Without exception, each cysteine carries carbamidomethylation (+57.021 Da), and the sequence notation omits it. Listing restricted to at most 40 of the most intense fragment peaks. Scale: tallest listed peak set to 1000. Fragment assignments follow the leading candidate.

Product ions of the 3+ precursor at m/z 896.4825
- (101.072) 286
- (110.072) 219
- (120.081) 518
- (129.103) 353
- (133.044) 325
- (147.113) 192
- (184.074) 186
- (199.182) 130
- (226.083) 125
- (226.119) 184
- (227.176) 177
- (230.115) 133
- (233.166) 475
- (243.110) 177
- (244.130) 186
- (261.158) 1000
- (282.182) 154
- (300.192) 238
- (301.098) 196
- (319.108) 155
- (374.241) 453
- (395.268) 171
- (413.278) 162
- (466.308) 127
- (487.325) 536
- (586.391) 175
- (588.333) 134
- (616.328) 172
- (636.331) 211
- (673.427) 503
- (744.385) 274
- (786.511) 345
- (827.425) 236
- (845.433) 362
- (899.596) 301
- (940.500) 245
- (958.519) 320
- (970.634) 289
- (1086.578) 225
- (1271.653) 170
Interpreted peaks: 101.07 Imm-Q | 110.07 Imm-H | 120.08 Imm-F | 129.10 y1-H2O | 133.04 Imm-C(cam) | 147.11 y1 | 199.18 int(LL-CO) | 227.18 int(LL) | 230.12 int(QT) | 233.17 a2 | 243.11 int(QN) | 244.13 y2-NH3 | 261.16 b2 | 282.18 int(LSV-H2O) | 300.19 int(LSV) | 301.10 int(CGT-H2O) | 319.11 int(CGT) | 374.24 y3 | 413.28 int(LLSV) | 487.33 y4 | 586.39 y5 | 588.33 a5 | 616.33 b5 | 636.33 b11 2+ | 673.43 y6 | 744.39 b6 | 786.51 y7 | 827.43 b7-H2O | 845.43 b7 | 899.60 y8 | 940.50 b8-H2O | 958.52 b8 | 970.63 y9 | 1086.58 b9 | 1271.65 b11
Sequence: LFFAHQTIQNACGTQALLSVLLNK (prob. 0.99)
Theoretical neutral mass: 2686.4265 Da
Bonds covered: 15 of 23
Protein match: Ubiquitin carboxyl-terminal hydrolase (NCU03704, Q1K7Z3)
Position in protein: 80-103
Taxon: Neurospora crassa
Measured neutral mass: 2686.426 Da

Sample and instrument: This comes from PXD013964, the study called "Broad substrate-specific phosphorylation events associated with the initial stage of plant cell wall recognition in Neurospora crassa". Sample source (organism): Neurospora crassa. The sample: strain: FGSC 2489; genotype: wild type; medium: Vogel's salts, pre-grown on 2% sucrose; treatment: D-xylose; dose: 2 mM; time: 2 minute. The enzyme used for digestion was trypsin. Analysis was carried out on Q Exactive.